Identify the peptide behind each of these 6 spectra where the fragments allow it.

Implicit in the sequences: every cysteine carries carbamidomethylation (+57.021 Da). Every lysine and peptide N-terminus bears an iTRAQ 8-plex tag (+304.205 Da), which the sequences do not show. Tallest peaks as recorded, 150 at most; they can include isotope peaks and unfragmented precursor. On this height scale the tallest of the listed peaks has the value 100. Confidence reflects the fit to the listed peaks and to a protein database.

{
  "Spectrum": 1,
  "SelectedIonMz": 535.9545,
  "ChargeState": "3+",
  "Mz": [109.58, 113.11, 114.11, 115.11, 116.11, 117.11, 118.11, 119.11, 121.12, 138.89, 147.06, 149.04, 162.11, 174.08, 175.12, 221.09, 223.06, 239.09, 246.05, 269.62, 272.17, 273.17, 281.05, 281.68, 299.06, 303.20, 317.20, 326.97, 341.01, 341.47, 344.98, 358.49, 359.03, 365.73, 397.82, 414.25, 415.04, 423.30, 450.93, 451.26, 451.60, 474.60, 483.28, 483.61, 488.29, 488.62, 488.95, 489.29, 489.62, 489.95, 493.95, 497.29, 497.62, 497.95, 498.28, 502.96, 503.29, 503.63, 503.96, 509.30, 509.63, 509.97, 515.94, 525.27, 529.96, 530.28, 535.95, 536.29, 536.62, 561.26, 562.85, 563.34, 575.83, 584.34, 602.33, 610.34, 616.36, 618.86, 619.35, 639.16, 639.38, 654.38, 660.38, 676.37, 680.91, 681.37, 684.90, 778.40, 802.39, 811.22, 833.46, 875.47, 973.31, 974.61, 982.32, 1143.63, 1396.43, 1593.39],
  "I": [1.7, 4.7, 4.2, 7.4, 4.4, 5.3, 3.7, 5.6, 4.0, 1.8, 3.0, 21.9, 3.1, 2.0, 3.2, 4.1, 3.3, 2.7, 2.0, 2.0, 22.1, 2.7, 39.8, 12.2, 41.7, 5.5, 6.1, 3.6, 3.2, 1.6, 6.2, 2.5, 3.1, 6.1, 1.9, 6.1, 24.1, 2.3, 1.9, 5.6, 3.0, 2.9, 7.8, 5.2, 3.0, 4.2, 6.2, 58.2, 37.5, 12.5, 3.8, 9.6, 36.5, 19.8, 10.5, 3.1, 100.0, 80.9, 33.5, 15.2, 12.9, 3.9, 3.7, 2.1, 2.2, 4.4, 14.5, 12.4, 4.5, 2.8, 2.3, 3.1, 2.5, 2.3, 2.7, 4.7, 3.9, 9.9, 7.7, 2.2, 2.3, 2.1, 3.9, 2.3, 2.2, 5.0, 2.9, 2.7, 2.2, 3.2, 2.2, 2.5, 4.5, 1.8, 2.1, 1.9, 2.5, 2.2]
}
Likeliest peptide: TRAPPPSRS[Phospho]PR
Certainty: probable
Mass error: -2.4 ppm | Residues whose order the peaks leave open: T1-R2, P6-R8
Marked peaks: p-H3PO4 3+ 503.29 | p-H3PO4 3+ iso1 503.63 | p-H3PO4 3+ iso2 503.96 | y(2) 272.17 | p 3+ 535.95 | p 3+ iso1 536.29 | b(2) 2+ 281.68 | b(9)-H3PO4 2+ 618.86 | y(4)-H3PO4 497.29 | b(9)-H3PO4 2+ iso1 619.35 | reporter ion 115.11 | b(4) 2+ 365.73 | b(3) 2+ 317.20 | b(5) 2+ 414.25 | reporter ion 119.11 | reporter ion 117.11 | y(6)-H3PO4 681.37 | reporter ion 113.11 | p 3+ iso2 536.62 | reporter ion 116.11 | p-NH3 3+ 530.28 | reporter ion 114.11 | reporter ion 121.12 | b(3)-NH3 616.36 | reporter ion 118.11 | y(1) 175.12 | y(2) iso1 273.17 | y(8)-H3PO4 875.47 | b(8)-NH3 2+ 575.83 | b(8) 2+ 584.34 | p-H2O 3+ 529.96

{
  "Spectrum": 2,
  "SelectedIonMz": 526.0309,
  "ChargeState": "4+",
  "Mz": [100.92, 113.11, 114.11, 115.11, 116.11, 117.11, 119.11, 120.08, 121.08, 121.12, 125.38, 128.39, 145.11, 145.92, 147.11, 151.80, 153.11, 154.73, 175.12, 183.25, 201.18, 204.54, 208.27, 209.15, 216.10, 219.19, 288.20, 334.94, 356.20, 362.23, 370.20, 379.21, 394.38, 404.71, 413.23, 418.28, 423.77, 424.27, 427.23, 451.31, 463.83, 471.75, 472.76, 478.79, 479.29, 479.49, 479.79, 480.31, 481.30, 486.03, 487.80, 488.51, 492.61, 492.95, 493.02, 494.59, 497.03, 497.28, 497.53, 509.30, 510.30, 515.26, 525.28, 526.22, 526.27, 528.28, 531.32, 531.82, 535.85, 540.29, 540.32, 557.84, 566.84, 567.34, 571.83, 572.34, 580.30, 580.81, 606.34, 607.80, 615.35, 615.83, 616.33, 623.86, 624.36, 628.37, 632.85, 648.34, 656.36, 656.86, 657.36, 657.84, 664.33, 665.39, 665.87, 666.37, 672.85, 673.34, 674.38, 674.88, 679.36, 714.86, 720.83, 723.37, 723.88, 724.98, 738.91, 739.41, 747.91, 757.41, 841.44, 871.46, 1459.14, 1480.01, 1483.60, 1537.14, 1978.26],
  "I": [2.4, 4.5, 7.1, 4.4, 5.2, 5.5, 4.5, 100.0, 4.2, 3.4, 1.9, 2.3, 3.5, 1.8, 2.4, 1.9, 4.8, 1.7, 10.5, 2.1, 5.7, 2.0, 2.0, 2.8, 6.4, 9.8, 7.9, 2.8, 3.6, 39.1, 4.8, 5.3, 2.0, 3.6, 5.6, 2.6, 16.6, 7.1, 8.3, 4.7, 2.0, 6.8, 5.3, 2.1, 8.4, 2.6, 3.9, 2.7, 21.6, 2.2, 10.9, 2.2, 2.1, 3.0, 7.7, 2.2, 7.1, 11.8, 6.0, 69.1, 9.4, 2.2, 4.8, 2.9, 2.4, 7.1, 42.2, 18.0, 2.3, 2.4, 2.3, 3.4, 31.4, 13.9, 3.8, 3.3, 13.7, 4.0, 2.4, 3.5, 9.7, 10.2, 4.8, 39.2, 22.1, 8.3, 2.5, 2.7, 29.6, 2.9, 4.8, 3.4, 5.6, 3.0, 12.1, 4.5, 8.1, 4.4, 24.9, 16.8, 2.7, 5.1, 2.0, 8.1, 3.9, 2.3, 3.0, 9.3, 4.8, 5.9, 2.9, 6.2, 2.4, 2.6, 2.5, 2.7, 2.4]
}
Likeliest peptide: GFFTNASQGKS[Phospho]LR
Certainty: confident
Mass error: -1.6 ppm | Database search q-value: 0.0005 | Residues whose order the peaks leave open: S7-Q8, G9-S11
Marked peaks: b(2) 509.30 | y(7)-H3PO4 2+ 531.32 | y(9)-H3PO4 2+ 623.86 | b(1) 362.23 | y(8)-H3PO4 2+ 566.84 | b(3) 656.36 | y(10)-H3PO4 2+ 674.38 | y(9)-H3PO4 2+ iso1 624.36 | a(2) 481.30 | y(7)-H3PO4 2+ iso1 531.82 | y(10)-H3PO4 2+ iso1 674.88 | y(5)-H3PO4 2+ 423.77 | y(8)-H3PO4 2+ iso1 567.34 | y(7) 2+ 580.30 | y(6)-H3PO4 2+ 487.80 | y(1) 175.12 | y(8) 2+ 615.83 | b(2) iso1 510.30 | b(4)-H2O 739.41 | a(3) 628.37 | y(9) 2+ 672.85 | y(10) 2+ 723.37 | y(2) 288.20 | y(5)-H3PO4 2+ iso1 424.27 | y(6)-NH3 2+ 528.28 | reporter ion 114.11 | TN internal 216.10 | b(5) 871.46 | b(4) 757.41 | y(9)-NH3 2+ 664.33 | reporter ion 117.11 | y(5) 2+ 472.76 | reporter ion 116.11 | y(10)-NH3 2+ 714.86 | y(8) 2+ iso1 616.33 | y(11)-H3PO4 2+ 747.91 | reporter ion 119.11 | reporter ion 113.11 | reporter ion 115.11 | y(7) 2+ iso1 580.81 | reporter ion 121.12

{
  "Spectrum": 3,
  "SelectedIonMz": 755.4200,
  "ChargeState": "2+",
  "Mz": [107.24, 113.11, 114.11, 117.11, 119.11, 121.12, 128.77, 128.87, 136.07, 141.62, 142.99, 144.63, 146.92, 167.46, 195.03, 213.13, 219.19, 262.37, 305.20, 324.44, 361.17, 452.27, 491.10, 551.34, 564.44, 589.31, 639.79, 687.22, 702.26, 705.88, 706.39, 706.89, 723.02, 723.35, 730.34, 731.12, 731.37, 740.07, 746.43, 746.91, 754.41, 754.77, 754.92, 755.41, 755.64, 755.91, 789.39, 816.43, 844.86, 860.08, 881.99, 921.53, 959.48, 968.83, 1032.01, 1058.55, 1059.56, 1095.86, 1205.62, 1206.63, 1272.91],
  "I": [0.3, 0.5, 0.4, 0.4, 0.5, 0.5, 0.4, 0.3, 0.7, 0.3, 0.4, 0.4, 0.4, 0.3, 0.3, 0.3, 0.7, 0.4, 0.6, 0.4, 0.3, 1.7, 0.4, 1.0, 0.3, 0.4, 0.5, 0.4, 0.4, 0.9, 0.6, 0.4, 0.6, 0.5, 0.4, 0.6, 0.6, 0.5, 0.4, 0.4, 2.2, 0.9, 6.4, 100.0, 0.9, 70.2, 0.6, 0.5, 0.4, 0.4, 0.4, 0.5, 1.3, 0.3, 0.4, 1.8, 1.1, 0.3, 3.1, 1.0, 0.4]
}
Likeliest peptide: FVAVAESGVGNR
Certainty: probable
Mass error: +0.0 ppm | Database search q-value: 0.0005 | Residues whose order the peaks leave open: A3-V4, A5-E6, S7-R12
Marked peaks: p 2+ 755.41 | p 2+ iso1 755.91 | y(11) 1058.55 | b(1) 452.27 | y(10) 959.48 | y(11) iso1 1059.56 | b(2) 551.34 | y(8) 789.39 | reporter ion 113.11 | reporter ion 121.12 | b(6) 921.53 | reporter ion 119.11 | p-H2O 2+ 746.43 | reporter ion 117.11 | p-NH3 2+ 746.91 | y(6) 589.31 | reporter ion 114.11

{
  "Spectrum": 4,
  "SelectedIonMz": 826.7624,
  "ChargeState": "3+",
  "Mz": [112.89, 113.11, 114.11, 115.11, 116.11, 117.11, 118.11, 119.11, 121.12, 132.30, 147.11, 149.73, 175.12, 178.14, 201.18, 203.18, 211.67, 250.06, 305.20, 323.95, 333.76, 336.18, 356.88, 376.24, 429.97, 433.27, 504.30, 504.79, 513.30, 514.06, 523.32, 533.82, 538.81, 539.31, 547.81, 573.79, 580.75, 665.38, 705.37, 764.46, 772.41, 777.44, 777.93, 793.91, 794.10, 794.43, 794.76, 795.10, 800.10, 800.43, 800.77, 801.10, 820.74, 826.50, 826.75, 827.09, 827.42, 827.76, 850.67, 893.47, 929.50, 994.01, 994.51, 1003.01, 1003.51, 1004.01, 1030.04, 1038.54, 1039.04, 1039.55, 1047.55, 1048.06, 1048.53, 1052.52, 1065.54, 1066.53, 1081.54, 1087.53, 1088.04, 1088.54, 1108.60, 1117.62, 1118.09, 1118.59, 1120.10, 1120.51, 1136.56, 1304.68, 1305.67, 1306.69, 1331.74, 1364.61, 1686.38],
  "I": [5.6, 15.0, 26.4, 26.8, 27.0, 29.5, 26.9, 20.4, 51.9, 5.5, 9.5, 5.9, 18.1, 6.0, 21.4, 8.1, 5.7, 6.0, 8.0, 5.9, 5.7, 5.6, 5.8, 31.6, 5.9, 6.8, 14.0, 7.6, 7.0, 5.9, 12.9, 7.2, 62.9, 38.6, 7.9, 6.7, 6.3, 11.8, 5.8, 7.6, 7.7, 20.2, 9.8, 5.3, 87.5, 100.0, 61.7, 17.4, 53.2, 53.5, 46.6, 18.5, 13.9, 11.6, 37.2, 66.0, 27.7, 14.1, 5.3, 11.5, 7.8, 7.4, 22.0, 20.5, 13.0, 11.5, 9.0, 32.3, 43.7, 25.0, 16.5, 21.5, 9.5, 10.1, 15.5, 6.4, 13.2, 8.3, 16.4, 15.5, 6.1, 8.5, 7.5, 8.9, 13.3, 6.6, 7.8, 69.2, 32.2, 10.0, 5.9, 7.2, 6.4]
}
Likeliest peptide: AFAAVSRS[Phospho]PAAATGSTTLTASR
Certainty: probable
Mass error: +2.9 ppm | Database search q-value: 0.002 | Residues whose order the peaks leave open: A3-V5, S6-R7, P9-A11, G14-S21
Marked peaks: p-H3PO4 3+ iso1 794.43 | p-H3PO4 3+ 794.10 | y(14) 1304.68 | p 3+ iso1 827.09 | b(8)-H3PO4 2+ 538.81 | p-H3PO4 3+ iso2 794.76 | reporter ion 121.12 | b(8)-H3PO4 2+ iso1 539.31 | p 3+ 826.75 | y(14) iso1 1305.67 | b(1) 376.24 | reporter ion 117.11 | reporter ion 116.11 | reporter ion 118.11 | reporter ion 115.11 | reporter ion 114.11 | y(10) 994.51 | y(21)-H3PO4 2+ 1003.01 | reporter ion 119.11 | y(1) 175.12 | p-H3PO4 3+ iso3 795.10 | y(11)-H2O 1047.55 | y(11) 1065.54 | reporter ion 113.11 | b(7) 2+ 504.30 | p-H2O 3+ 820.74 | y(21)-H3PO4 2+ iso1 1003.51 | b(2) 523.32 | y(21)-H3PO4 2+ iso2 1004.01 | y(9) 893.47 | y(11)-NH3 1048.53 | y(20)-H3PO4 2+ 929.50 | b(5) 764.46

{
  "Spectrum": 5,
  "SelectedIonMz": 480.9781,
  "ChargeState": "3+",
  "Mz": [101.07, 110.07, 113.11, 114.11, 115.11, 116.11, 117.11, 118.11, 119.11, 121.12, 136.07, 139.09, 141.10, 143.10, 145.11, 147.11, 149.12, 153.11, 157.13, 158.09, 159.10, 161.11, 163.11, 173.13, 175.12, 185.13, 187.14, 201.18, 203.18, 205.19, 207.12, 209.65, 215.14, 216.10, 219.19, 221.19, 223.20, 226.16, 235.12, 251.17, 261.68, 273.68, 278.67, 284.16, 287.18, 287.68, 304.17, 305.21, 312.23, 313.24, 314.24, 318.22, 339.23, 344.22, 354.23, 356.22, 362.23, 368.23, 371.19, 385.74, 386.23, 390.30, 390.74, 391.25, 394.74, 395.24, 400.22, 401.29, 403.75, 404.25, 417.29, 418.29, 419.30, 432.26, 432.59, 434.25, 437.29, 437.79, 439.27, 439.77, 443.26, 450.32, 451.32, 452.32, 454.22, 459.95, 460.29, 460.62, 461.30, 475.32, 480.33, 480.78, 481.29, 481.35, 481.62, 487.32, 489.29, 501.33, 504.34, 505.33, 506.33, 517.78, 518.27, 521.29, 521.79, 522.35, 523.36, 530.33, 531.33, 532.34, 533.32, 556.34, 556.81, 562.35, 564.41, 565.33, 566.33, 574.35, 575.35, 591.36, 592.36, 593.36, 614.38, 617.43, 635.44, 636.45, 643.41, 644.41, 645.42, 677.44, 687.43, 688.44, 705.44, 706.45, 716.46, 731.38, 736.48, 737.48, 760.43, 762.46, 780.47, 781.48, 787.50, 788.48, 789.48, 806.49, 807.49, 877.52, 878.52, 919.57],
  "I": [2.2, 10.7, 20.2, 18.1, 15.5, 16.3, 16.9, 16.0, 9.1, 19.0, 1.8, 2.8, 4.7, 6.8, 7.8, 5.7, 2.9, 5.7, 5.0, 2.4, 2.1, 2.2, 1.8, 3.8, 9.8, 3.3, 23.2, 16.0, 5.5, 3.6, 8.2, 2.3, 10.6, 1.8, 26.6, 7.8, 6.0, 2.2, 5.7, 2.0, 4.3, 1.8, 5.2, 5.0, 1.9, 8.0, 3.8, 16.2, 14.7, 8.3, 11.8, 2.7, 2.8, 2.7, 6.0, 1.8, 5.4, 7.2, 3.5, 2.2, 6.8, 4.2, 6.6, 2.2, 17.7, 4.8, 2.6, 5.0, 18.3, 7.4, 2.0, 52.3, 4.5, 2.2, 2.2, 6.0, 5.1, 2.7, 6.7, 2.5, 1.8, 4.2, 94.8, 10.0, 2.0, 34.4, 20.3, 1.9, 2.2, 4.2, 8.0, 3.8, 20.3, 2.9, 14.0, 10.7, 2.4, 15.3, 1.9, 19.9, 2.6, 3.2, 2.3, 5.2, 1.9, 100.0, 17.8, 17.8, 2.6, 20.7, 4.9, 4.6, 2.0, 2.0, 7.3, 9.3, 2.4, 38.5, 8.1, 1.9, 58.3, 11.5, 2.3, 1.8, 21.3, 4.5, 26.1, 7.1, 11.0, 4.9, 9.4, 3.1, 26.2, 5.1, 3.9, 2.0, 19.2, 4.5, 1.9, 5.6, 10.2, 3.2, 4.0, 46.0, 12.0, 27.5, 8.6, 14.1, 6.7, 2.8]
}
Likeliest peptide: LSSITLAK
Certainty: confident
Mass error: -3.3 ppm | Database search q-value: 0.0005 | Residues whose order the peaks leave open: none
Marked peaks: y(2) 522.35 | y(1) 451.32 | b(3) 592.36 | b(1) 418.29 | b(5)-H2O 788.48 | b(3)-H2O 574.35 | b(5) 806.49 | b(4) 705.44 | IT-CO internal 187.14 | y(3) 635.44 | reporter ion 113.11 | b(2) 505.33 | y(4) 736.48 | reporter ion 121.12 | reporter ion 114.11 | y(2) iso1 523.36 | reporter ion 117.11 | reporter ion 116.11 | tag ion 305.21 | reporter ion 118.11 | reporter ion 115.11 | b(5)-H2O iso1 789.48 | b(3) iso1 593.36 | b(2)-H2O 487.32 | IT internal 215.14 | y(1) iso1 452.32 | b(4)-H2O 687.43 | reporter ion 119.11 | b(5) iso1 807.49 | b(3)-H2O iso1 575.35 | b(4) iso1 706.45 | LA-CO internal 157.13 | y(3) iso1 636.45 | y(4) iso1 737.48 | b(1) iso1 419.30 | y(2) 2+ 261.68 | a(1) 390.30 | LA internal 185.13 | b(4)-H2O iso1 688.44 | b(6) 919.57 | y(3) 2+ 318.22 | b(2) iso1 506.33 | y(1) 2+ 226.16 | y(3)-H2O 617.43

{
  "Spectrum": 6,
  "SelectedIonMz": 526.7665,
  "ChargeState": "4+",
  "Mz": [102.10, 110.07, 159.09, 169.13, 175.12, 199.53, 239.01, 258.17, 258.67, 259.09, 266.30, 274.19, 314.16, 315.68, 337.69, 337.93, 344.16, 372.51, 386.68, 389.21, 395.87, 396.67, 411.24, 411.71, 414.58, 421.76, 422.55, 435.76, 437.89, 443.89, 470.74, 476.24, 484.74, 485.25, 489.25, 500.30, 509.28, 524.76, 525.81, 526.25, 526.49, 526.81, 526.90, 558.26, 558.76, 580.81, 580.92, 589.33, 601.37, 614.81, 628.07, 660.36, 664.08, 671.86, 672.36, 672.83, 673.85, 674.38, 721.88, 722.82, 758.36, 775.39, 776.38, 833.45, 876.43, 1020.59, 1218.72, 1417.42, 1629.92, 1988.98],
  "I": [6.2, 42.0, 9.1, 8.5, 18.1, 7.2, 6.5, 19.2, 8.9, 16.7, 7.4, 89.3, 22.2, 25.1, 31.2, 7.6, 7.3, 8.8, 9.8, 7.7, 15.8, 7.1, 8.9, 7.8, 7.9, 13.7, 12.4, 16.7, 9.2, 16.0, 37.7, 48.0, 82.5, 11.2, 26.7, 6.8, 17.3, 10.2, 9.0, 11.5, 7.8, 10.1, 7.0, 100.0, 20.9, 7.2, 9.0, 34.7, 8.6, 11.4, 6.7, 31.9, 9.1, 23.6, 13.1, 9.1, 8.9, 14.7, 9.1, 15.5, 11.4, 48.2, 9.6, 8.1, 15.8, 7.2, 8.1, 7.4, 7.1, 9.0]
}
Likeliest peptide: RGSS[Phospho]PVM[Oxidation]ITDALSDVR
Certainty: likely
Could also be: RGS[Phospho]SPVM[Oxidation]ITDALSDVR, unlikely
Too few site-determining ions to place the modification firmly.
Marked peaks under the best match: b(7) 2+ 558.26 | y(2) 274.19 | b(6) 2+ 484.74 | y(7) 775.39 | y(4) 476.24 | y(5) 589.33 | y(6) 660.36 | b(4)-H3PO4 2+ 337.69 | b(7) 2+ iso1 558.76 | y(1) 175.12 | b(7)-H3PO4 2+ 509.28 | b(6)-H3PO4 2+ 435.76 | y(8) 876.43 | b(4)-H3PO4 674.38 | b(11) 2+ 758.36 | b(6) 2+ iso1 485.25 | b(4) 2+ 386.68 | b(10)-H3PO4 2+ 673.85 | y(3) 389.21

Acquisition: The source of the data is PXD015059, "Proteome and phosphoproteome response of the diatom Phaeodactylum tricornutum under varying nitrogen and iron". Sample species: Phaeodactylum tricornutum. Cleavage enzyme: trypsin. What were the spectra measured on? LTQ Orbitrap Velos.